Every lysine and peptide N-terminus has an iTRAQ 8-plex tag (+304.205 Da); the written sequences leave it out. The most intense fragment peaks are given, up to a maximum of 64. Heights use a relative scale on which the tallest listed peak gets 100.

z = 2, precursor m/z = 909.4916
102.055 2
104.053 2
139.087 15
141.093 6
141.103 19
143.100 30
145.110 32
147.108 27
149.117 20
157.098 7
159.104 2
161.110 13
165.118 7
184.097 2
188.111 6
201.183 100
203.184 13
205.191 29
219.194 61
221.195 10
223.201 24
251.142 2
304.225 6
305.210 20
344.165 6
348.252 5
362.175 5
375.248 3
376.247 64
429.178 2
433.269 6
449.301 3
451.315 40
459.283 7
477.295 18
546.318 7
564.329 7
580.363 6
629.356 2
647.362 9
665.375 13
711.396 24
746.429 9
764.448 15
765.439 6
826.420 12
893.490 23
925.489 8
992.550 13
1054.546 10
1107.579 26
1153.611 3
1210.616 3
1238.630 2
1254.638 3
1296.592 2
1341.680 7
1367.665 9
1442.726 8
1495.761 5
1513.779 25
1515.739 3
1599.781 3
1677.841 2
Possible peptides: {"ATSTVEVDMEK": "very high"}
Modified residues: only the fixed ones
Formula: C63[13C]14H132N18[15N]2O27S
Monoisotopic mass: 1816.9702 Da
Intensity explained: 43%
Cleavages seen: 10 of 10
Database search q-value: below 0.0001
Measured neutral mass: 1816.969 Da
Identified fragments:
- 102.055: imm E
- 104.053: imm M
- 305.210: intact tag
- 348.252: a1
- 376.247: b1
- 449.301: a2
- 451.315: y1
- 459.283: b2-H2O
- 477.295: b2
- 546.318: b3-H2O
- 564.329: b3
- 580.363: y2
- 647.362: b4-H2O
- 665.375: b4
- 711.396: y3
- 746.429: b5-H2O
- 764.448: b5
- 826.420: y4
- 893.490: b6
- 925.489: y5
- 992.550: b7
- 1054.546: y6
- 1107.579: b8
- 1153.611: y7
- 1210.616: a9
- 1238.630: b9
- 1254.638: y8
- 1341.680: y9
- 1367.665: b10
- 1442.726: y10

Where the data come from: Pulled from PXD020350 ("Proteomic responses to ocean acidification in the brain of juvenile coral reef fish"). The sample was sourced from Acanthochromis polyacanthus. Recorded for this sample: material: whole brain; time: juvenile, 5 weeks old; extract: protein, tryptic peptides, SCX fractionated; mixed channels: control and elevated CO2 (short-term, long-term, inter-generational) for sensitive and tolerant parental phenotypes. Protein cleavage by trypsin. Spectra from Q Exactive HF.